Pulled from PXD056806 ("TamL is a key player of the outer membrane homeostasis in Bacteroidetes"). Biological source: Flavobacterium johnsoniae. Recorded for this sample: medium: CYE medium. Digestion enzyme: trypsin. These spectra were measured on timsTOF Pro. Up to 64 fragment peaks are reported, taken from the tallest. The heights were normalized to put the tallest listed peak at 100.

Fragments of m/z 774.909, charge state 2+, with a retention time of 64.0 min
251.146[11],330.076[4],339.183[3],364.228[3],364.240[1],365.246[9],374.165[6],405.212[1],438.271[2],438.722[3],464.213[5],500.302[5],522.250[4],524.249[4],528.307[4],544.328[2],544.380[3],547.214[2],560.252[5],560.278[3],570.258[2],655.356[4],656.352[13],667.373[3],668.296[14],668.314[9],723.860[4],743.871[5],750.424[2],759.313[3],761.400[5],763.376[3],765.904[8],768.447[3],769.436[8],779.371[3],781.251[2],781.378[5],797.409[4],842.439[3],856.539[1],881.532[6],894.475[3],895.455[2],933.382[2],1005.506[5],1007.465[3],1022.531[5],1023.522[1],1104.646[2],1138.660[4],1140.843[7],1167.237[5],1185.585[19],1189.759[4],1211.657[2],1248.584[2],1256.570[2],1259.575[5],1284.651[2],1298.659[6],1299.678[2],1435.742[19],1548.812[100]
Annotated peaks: b2 = 251.146; b3 = 364.240; internal-LYQ = 405.212; b5 = 655.356; y5 = 668.296; b6-H2O = 750.424; y6-H2O = 763.376; precursor-H2O^2 = 765.904; b6 = 768.447; y6 = 781.378; b7 = 881.532; y7 = 894.475; y8-NH3 = 1005.506; y8 = 1022.531; y9 = 1185.585; b10 = 1211.657; y10 = 1298.659; y11 = 1435.742
Best match: LHLYQILSNEYR (prob. 0.99)
Modified residues: none
Measured neutral mass: 1547.803 Da
Residues whose order the peaks leave open: S8-E10, Y11-R12